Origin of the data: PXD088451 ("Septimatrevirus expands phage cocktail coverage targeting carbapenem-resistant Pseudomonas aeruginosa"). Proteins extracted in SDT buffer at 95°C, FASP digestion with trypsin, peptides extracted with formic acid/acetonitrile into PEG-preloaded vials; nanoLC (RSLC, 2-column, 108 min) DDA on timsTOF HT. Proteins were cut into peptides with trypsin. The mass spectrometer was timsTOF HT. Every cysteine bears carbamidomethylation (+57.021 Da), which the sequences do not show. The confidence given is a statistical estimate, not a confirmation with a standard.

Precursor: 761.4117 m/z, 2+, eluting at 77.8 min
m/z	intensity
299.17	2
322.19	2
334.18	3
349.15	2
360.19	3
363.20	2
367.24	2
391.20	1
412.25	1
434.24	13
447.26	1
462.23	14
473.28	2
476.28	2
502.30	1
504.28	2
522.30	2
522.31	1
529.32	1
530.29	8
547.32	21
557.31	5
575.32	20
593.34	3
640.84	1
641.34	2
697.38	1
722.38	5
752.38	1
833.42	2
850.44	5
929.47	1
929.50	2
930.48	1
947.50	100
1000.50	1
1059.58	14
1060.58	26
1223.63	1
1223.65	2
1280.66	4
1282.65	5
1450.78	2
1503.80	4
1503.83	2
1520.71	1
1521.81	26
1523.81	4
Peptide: AGIGYLPQEASIFR
Probability: 0.99
Other candidates: none in contention
Elemental formula: C70H108N18O20; Share of listed intensity explained: 82%; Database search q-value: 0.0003; Neutral mass: 1520.809 Da
Annotated peaks:
299.17	2	b4
322.19	2	y2
334.18	3	internal IGY
349.15	2	none
360.19	3	none
363.20	2	none
367.24	2	none
391.20	1	internal GIGY
412.25	1	none
434.24	13	a5
447.26	1	internal IGYL
462.23	14	b5
473.28	2	none
476.28	2	none
502.30	1	none
504.28	2	none
522.30	2	y4
522.31	1	none
529.32	1	none
530.29	8	none
547.32	21	a6
557.31	5	b6-H2O
575.32	20	b6
593.34	3	y5
640.84	1	y11^2+
641.34	2	y11^2+ 13C
697.38	1	y12^2+
722.38	5	y6
752.38	1	none
833.42	2	y7-NH3
850.44	5	y7
929.47	1	b9
929.50	2	y8-H2O
930.48	1	y8-NH3
947.50	100	y8
1000.50	1	b10
1059.58	14	none
1060.58	26	y9
1223.63	1	none
1223.65	2	y10
1280.66	4	y11
1282.65	5	none
1450.78	2	y13
1503.80	4	none
1503.83	2	none
1520.71	1	none
1521.81	26	parent
1523.81	4	none